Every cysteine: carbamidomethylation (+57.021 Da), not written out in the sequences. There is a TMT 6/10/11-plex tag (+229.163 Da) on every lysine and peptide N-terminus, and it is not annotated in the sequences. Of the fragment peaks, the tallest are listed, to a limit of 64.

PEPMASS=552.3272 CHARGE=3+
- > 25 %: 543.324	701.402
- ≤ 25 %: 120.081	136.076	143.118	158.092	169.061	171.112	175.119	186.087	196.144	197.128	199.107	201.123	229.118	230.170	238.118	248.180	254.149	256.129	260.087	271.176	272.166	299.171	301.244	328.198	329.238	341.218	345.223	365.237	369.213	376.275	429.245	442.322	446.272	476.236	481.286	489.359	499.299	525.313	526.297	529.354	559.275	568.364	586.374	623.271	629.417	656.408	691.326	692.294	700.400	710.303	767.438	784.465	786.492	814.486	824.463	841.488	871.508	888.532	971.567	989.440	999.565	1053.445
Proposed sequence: VLSGDLGQLPTGIR
Confidence: 99%
Also possible: -
Elemental formula: C70[13C]4H128N19[15N]O22
Explained intensity: 82%
Cleavages seen: 12 of 13
Taxon: Homo sapiens
Order taken from the database: G12-I13
Peaks accounted for:
internal LG-CO 143.118
y1-NH3 158.092
internal LG 171.112
y1 175.119
internal GQ 186.087
internal PT 199.107
internal LS 201.123
internal DL 229.118
tag ion 230.170
internal PTG-H2O 238.118
internal PTG 256.129
internal SGD 260.087
y2-NH3 271.176
y5++ 272.166
internal LGQ 299.171
a1 301.244
y3-NH3 328.198
b1 329.238
y3 345.223
internal LPTG 369.213
y4-NH3 429.245
b2 442.322
y4 446.272
y5-H2O 525.313
y5-NH3 526.297
b3 529.354
y5 543.324
b4-H2O 568.364
b4 586.374
y6 656.408
b5 701.402
y7-NH3 767.438
y7 784.465
a6 786.492
b6 814.486
y8-NH3 824.463
y8 841.488
b7 871.508
a8 971.567
b8 999.565

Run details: Sample origin: Homo sapiens. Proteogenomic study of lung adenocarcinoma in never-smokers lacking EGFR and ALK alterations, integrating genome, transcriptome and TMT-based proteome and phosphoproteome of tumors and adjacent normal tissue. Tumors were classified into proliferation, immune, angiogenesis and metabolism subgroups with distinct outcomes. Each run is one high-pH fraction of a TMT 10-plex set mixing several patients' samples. The sample: material: lung tissue; clinical group: never-smoker lung adenocarcinoma without EGFR or ALK alteration; extract: tryptic peptides, high-pH reversed-phase fraction, global proteome; fraction: 10. The proteins underwent trypsin digestion. Note that the data were acquired on Q Exactive with HCD fragmentation.